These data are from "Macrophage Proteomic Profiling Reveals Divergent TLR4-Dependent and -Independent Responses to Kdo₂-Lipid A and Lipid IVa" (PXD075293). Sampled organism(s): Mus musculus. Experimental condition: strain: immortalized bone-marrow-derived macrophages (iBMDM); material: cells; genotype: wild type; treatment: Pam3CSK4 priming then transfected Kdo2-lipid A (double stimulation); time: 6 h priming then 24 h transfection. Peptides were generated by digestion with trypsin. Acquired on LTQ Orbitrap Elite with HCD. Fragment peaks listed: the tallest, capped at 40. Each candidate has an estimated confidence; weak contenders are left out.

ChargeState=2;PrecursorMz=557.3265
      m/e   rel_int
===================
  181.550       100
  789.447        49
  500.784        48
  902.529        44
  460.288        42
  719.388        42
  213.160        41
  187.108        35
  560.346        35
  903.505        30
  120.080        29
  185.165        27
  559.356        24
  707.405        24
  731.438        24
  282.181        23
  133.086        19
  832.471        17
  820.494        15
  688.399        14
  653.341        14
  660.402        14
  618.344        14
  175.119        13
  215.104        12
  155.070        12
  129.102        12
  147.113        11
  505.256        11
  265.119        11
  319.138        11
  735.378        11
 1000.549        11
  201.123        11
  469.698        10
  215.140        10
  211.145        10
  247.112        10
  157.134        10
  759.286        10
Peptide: LPAITILGC(cam)R 0.99
Modifications: carbamidomethylation on C9
Formula: C49H88N14O13S
Precursor error: +0.8 ppm
Bond coverage: 7 of 9
Source protein: Mannose-1-phosphate guanylyltransferase regulatory subunit alpha (Gmppa, Q922H4)
Location: 381-390
Species: Mus musculus
Cleavage: one end was not made by the enzyme
Order not fixed by the main ion series: L7-C9
Labelled peaks: {"y9++": 500.78, "y6": 719.39, "y8": 903.51, "b3": 282.18, "y7": 832.47, "y5": 618.34, "y1": 175.12, "y4": 505.26, "b2": 211.15}